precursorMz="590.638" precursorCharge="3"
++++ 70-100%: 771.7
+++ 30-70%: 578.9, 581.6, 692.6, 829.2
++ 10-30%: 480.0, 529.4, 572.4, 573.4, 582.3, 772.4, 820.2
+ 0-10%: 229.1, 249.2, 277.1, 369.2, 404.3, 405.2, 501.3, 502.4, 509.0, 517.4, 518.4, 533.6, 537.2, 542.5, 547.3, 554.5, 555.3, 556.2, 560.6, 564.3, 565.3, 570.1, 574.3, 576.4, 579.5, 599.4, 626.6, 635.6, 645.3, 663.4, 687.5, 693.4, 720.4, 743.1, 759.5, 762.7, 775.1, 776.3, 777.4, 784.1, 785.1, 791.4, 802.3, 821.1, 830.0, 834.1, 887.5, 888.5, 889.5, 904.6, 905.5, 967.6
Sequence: LDGTNVLVRDDAPAEGK - secure, 99%
Elemental formula: C74H124N22O28; Calculated mass: 1768.8955 Da; Matched intensity: 51%; Backbone bonds with an ion: 10 of 16; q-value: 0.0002; From protein: Dihydroxyacetone kinase subunit DhaK (dhaK, A0A8T5CY34); Residues: 29-45; Neutral mass: 1768.892 Da; Order not shown by the fragments: N5-L7, A12-P13, A14-K17
Annotation: 404.3 y4, 572.4 y6, 687.5 y7, 802.3 y8, 480.0 y9++, 529.4 y10++, 692.6 y13++, 743.1 y14++, 771.7 y15++, 829.2 y16++, 229.1 b2, 820.2 y16-H2O++, 369.2 b4-H2O, 582.3 b6-H2O, 635.6 b12++ or y12++

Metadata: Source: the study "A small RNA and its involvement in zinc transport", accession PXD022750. Taxonomy: Haloferax volcanii. Conditions of this sample: strain: H66; genotype: wild type; material: cells; extract: cytosolic fraction; medium: Hv-Ca medium with uracil; time: exponential phase (OD650 0.6-0.74). Digest: trypsin. Fragmentation: CID; instrument: LTQ Orbitrap Velos. The fragment scans are low resolution (about ±0.5 m/z).